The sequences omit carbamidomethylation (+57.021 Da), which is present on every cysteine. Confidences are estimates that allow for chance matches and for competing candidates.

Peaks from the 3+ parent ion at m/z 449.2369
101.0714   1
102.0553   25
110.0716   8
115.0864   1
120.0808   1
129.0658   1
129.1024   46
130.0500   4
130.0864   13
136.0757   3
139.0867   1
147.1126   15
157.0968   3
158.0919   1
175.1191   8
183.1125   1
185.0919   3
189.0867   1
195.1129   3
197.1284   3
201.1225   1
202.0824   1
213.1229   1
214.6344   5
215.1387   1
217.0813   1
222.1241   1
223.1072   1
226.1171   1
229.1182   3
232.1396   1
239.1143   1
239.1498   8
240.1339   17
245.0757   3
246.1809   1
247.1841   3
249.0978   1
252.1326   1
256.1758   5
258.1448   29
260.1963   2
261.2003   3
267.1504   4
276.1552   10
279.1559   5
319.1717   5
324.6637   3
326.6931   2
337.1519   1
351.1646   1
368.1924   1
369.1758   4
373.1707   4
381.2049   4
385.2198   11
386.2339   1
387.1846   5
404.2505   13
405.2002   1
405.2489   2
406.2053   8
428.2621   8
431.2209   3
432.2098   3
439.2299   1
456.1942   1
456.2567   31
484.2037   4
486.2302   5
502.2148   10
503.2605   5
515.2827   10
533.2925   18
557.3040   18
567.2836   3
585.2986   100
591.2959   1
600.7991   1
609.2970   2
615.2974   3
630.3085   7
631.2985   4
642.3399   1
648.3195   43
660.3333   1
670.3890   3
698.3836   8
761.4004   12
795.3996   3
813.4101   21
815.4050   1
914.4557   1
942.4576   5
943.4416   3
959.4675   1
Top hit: VREAELDEKEK (near certain)
Mods: none | Monoisotopic mass: 1344.6885 Da | Precursor error: +0.3 ppm | Matched intensity: 79% | Backbone bonds with an ion: 9 of 10 | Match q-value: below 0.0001 | Organism: Mus musculus | Observed mass: 1344.689 Da | Stretches of unproven order: V1-R2
Peak identities: [(147.1126, "y1"), (276.1552, "y2"), (404.2505, "y3"), (533.2925, "y4"), (267.1504, "y4(2+)"), (648.3195, "y5"), (324.6637, "y5(2+)"), (761.4004, "y6"), (381.2049, "y6(2+)"), (256.1758, "b2"), (385.2198, "b3"), (456.2567, "b4"), (585.2986, "b5"), (698.3836, "b6"), (813.4101, "b7"), (942.4576, "b8"), (129.1024, "y1-H2O"), (130.0864, "y1-NH3"), (258.1448, "y2-H2O"), (515.2827, "y4-H2O"), (630.3085, "y5-H2O"), (631.2985, "y5-NH3"), (615.2974, "y10-NH3(2+)"), (239.1498, "b2-NH3"), (120.0808, "b2-NH3(2+)"), (368.1924, "b3-NH3"), (439.2299, "b4-NH3"), (567.2836, "b5-H2O"), (795.3996, "b7-H2O"), (591.2959, "b10-H2O(2+)"), (428.2621, "a4"), (557.3040, "a5"), (670.3890, "a6"), (914.4557, "a8"), (201.1225, "internal-LD-CO"), (217.0813, "internal-DE-CO"), (229.1182, "internal-LD"), (245.0757, "internal-DE"), (369.1758, "internal-EKE-H2O"), (373.1707, "internal-DEK"), (387.1846, "internal-EKE"), (486.2302, "internal-REAE"), (502.2148, "internal-DEKE"), (102.0553, "E immonium")]

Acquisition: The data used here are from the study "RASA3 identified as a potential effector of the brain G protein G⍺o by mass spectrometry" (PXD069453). Origin (species): Mus musculus. Experimental condition: material: whole brain lysate immunoprecipitate; treatment: anti-Gαo IP, GDP; dose: 100 µM nucleotide; extract: gel plug in-gel tryptic digest. The digestion used trypsin. Instrument | Q Exactive Plus.